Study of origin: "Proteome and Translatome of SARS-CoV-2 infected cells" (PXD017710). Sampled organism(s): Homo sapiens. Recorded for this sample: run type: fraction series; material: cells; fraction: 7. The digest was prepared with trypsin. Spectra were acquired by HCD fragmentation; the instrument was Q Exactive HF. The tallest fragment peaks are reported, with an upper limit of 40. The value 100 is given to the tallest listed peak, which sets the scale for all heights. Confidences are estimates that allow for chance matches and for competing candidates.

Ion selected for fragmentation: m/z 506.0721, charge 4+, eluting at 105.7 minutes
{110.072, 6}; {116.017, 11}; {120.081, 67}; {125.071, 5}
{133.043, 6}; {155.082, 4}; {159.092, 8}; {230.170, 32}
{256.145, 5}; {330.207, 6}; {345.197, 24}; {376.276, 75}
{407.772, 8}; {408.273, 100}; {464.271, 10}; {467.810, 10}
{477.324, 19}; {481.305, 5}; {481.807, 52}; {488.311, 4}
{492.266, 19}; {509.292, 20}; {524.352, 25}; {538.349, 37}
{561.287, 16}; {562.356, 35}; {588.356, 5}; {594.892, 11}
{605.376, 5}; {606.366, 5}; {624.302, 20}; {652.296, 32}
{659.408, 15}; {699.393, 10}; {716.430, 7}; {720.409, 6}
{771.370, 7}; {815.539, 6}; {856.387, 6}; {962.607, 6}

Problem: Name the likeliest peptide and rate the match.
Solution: [+229.1629]-K[+229.1629]LDFIILNETK[+229.1629] (confidence 99%)

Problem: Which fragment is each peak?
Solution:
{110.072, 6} ?; {116.017, 11} ?; {120.081, 67} imm. F; {125.071, 5} ?
{133.043, 6} ?; {155.082, 4} ?; {159.092, 8} ?; {230.170, 32} tag ion
{256.145, 5} ?; {330.207, 6} ?; {345.197, 24} ?; {376.276, 75} y1
{407.772, 8} ?; {408.273, 100} b3(2+); {464.271, 10} ?; {467.810, 10} ?
{477.324, 19} y2; {481.305, 5} ?; {481.807, 52} b4(2+); {488.311, 4} ?
{492.266, 19} ?; {509.292, 20} ?; {524.352, 25} ?; {538.349, 37} b5(2+)
{561.287, 16} ?; {562.356, 35} ?; {588.356, 5} y3-H2O; {594.892, 11} b6(2+)
{605.376, 5} ?; {606.366, 5} y3; {624.302, 20} ?; {652.296, 32} ?
{659.408, 15} ?; {699.393, 10} ?; {716.430, 7} ?; {720.409, 6} y4
{771.370, 7} ?; {815.539, 6} b3; {856.387, 6} ?; {962.607, 6} b4
Probably co-isolated: [+229.1629]-DFC[+57.0215]FGPWK[+229.1629], 3+, precursor 505.60. Ions: b2 492.266, y2 562.356, b3 652.296, y3 659.408, y4 716.430, b5 856.387